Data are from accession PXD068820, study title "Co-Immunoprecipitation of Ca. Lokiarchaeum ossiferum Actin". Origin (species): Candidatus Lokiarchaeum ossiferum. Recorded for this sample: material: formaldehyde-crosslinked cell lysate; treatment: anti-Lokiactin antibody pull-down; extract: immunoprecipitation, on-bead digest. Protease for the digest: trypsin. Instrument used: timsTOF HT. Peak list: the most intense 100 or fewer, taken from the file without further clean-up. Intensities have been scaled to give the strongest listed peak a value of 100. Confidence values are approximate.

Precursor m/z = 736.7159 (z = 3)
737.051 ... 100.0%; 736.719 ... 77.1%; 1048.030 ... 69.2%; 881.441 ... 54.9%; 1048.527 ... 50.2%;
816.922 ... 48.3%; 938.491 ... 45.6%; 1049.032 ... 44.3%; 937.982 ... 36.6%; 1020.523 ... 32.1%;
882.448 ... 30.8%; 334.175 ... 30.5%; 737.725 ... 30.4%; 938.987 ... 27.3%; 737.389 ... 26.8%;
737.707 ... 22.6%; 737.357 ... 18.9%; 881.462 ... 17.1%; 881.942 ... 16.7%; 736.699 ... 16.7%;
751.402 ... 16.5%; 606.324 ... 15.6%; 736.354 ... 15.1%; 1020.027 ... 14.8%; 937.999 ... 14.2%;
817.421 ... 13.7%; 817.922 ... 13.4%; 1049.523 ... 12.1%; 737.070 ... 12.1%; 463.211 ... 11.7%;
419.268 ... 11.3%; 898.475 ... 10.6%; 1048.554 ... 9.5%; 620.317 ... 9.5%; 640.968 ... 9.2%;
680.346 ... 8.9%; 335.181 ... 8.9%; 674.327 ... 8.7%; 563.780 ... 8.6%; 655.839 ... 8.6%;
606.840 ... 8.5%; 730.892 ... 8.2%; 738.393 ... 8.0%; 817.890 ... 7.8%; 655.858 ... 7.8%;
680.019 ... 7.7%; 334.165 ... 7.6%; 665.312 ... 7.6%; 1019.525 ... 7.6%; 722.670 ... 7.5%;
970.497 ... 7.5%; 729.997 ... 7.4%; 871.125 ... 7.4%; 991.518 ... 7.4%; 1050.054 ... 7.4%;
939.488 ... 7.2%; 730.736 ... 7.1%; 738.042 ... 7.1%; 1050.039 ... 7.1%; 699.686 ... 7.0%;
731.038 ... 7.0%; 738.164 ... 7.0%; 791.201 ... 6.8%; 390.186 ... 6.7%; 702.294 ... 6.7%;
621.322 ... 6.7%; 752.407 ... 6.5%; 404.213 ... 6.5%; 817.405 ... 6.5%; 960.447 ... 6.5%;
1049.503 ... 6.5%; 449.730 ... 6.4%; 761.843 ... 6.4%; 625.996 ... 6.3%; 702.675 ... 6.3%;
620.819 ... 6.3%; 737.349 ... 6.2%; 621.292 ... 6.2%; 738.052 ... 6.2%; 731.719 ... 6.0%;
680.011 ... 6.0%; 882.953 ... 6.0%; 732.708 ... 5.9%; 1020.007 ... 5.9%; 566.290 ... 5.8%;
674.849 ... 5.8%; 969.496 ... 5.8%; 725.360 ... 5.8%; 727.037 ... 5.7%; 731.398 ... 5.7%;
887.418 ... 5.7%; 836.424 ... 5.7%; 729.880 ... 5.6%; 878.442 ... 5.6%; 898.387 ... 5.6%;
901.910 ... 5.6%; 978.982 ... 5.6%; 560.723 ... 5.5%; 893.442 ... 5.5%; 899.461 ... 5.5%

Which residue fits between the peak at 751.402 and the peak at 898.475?
The gap comes to 147.073. The residue that fits is phenylalanine (F), residue mass 147.068.

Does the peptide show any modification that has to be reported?
No, nothing to report.

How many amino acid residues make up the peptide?
Peptide length = 19 residues.

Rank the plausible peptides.
IGYLEGDLHQLAFYIAQEK [99%]

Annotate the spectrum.
737.051 (p 3+ isotope); 736.719 (p 3+); 1048.030 (y(18) 2+); 881.441 (y(15) 2+); 1048.527 (y(18) 2+ isotope); 816.922 (y(14) 2+); 938.491 (y(16) 2+ isotope); 1049.032 (y(18) 2+ 2nd isotope); 937.982 (y(16) 2+); 1020.523 (y(17) 2+ 2nd isotope); 882.448 (y(15) 2+ 2nd isotope); 334.175 (b(3)); 938.987 (y(16) 2+ 2nd isotope); 881.942 (y(15) 2+ isotope); 751.402 (y(6)); 1020.027 (y(17) 2+ isotope); 817.421 (y(14) 2+ isotope); 817.922 (y(14) 2+ 2nd isotope); 898.475 (y(7)); 620.317 (b(11) 2+); 680.346 (y(17) 3+ isotope); 335.181 (b(3) isotope); 563.780 (b(10) 2+); 655.839 (b(12) 2+); 730.892 (y(12) 2+); 1019.525 (y(17) 2+); 939.488 (y(16) 2+ 3rd isotope); 731.038 (p-NH3 3+); 621.322 (b(11) 2+ 2nd isotope); 752.407 (y(6) isotope); 404.213 (y(3)); 449.730 (y(7) 2+); 620.819 (b(11) 2+ isotope); 680.011 (y(17) 3+); 882.953 (y(15) 2+ 3rd isotope); 969.496 (y(8)); 731.398 (y(12) 2+ isotope)